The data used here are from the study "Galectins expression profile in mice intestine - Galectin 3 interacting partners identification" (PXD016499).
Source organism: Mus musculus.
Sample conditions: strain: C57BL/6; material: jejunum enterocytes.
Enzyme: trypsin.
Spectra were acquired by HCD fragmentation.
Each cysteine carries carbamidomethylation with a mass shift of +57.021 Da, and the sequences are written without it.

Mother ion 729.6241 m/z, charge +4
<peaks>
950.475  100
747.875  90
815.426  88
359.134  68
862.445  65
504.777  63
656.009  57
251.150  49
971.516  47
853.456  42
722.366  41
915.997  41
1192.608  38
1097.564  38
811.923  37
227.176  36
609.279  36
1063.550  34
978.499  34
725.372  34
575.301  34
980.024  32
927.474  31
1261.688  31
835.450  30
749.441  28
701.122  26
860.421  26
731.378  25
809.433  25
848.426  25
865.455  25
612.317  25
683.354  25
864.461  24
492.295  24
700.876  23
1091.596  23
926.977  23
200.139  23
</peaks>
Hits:
* DGWLHLLDIETKEELDSYRLDNIK, probability 99%
Mods: none; Theoretical neutral mass: 2914.4713 Da; Precursor mass error: -1.4 ppm; Share of listed intensity explained: 63%; Cleavages seen: 12 of 23; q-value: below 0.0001; Protein: Epidermal growth factor receptor kinase substrate 8-like protein 3 (Eps8l3, Q91WL0); Position in protein: 74-97; Order not fixed by the main ion series: D1-W3, E14-D16, S17-K24
Matched peaks:
<peaks>
950.475  100 = b8+
747.875  90 = y12++
815.426  88 = y20+++
359.134  68 = b3+
862.445  65 = y14++
504.777  63 = y8++
656.009  57 = y16+++
251.150  49 = LH internal
971.516  47 = ?
853.456  42 = ?
722.366  41 = b6+
915.997  41 = ?
1192.608  38 = b10+
1097.564  38 = y18++
811.923  37 = y13++
227.176  36 = ?
609.279  36 = b5+
1063.550  34 = b9+
978.499  34 = ?
725.372  34 = p-NH3++++
575.301  34 = y14+++
980.024  32 = ?
927.474  31 = y15++ iso1
1261.688  31 = ?
835.450  30 = b7+
749.441  28 = ?
701.122  26 = ?
860.421  26 = ?
731.378  25 = ?
809.433  25 = ?
848.426  25 = ?
865.455  25 = ?
612.317  25 = ?
683.354  25 = y11++
864.461  24 = ?
492.295  24 = ?
700.876  23 = ?
1091.596  23 = ?
926.977  23 = y15++
200.139  23 = ?
</peaks>
Probable second peptide in the scan: LLQTIAFHGLLNDGTVGIFR [z=3] - 227.18 -> b2+, 492.30 -> y4+, 864.46 -> y8+, 978.50 -> y9+, 1261.69 -> y12+